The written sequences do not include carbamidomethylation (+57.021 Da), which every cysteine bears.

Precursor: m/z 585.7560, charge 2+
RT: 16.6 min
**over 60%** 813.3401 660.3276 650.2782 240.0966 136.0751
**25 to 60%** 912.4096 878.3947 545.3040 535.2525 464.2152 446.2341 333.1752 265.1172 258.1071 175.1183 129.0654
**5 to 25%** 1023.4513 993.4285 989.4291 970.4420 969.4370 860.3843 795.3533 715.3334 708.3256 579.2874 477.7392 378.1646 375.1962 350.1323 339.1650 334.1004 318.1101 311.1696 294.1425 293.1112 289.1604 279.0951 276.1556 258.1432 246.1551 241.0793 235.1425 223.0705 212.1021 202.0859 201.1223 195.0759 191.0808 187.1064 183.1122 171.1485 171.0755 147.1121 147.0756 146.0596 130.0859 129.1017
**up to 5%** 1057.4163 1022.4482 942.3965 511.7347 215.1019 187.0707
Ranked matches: {"EQVYDAMGEK at M+1": "fairly high"}
Chemical formula: C49H76N12O19S; Calculated mass: 1168.5070 Da; Cleavages seen: 8 of 9; Protein: Nuclear autoantigenic sperm protein (NASP, P49321); Species: Homo sapiens; Stretches of unproven order: E1-Q2
Peak assignments: y1 +K (147.1121), y2 +E (276.1556), y3 +G (333.1752), y4 +M (464.2152), y5 +A (535.2525), y6 +D (650.2782), y7 +Y (813.3401), y8 +V (912.4096), b2 +EQ (258.1071), y1-H2O (129.1017), y1-NH3 (130.0859), y2-H2O (258.1432), y9-H2O (1022.4482), y9-H2O++ (511.7347), b2-H2O (240.0966), b2-NH3 (241.0793), b3-H2O (339.1650), int. DA (187.0707), int. YD (279.0951), int. DAM (318.1101), int. YDA (350.1323), int. VYD (378.1646), Imm-Y (136.0751), y9-H2O iso1 (1023.4513)

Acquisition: The sample under study is from Homo sapiens. Sample details: run type: fraction series; strain: HEK293; material: cells; dose: 1 mg peptide; fraction: 01. The enzyme used for digestion was trypsin. Fragment ions were generated by HCD.